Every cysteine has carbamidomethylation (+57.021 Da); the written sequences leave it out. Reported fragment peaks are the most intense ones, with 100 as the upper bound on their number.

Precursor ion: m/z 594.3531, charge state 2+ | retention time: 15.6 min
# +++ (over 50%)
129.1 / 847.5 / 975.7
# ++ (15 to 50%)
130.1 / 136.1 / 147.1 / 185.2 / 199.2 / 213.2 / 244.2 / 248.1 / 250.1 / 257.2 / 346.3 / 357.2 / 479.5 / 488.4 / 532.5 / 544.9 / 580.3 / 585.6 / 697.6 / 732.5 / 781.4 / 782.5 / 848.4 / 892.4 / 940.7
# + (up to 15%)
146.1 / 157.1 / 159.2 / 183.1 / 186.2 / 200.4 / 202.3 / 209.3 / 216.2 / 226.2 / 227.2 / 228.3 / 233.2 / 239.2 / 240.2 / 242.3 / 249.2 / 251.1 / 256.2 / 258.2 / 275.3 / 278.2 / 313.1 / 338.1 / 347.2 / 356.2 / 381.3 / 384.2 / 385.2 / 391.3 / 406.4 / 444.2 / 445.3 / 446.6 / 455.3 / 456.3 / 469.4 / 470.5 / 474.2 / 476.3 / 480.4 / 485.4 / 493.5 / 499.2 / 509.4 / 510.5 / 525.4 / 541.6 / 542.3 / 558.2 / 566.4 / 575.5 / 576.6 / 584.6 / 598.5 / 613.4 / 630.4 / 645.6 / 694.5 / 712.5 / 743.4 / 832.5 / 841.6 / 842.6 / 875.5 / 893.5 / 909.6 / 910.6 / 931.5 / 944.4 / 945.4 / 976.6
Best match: VLKDSISVAQK
Certainty: very strong, 99%
PTMs: none; Formula: C52H94N14O17; Theoretical neutral mass: 1186.6921 Da; Error: -0.4 ppm; Cleavages seen: 10 of 10; Protein match: Histidinol dehydrogenase (hisD, P57201); Location: 84-94; Residues whose order the peaks leave open: none
What each peak is:
129.1,y1-H2O
147.1,y1
185.2,a2
213.2,b2
257.2,y2-H2O
275.3,y2
346.3,y3
445.3,y4
456.3,b4
488.4,y9++
532.5,y5
544.9,y10++
585.6,prec-H2O++
645.6,y6
732.5,y7
743.4,b7
847.5,y8
848.4,y8 isotope
975.7,y9
976.6,y9 isotope

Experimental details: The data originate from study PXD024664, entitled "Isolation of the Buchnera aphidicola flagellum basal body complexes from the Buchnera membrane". Source organism: Buchnera aphidicola str. APS (Acyrthosiphon pisum). Buchnera cells isolated from pea aphids, lysed (lysozyme, EDTA, Triton, DNase), pH 10, 5000g spins, 30,000g pellet in TET buffer; SDS-PAGE bands excised; C18 nanoLC-MS/MS on Orbitrap Fusion, HCD; SEQUEST/Proteome Discoverer. Experimental condition: strain: APS (symbiont of Acyrthosiphon pisum); material: Buchnera cells isolated from pea aphids; host: Acyrthosiphon pisum line LSR1, 4th instar. Proteins were digested with trypsin. The instrument in this experiment was Orbitrap Fusion. Low-resolution MS/MS; allow 0.5 m/z on fragment masses.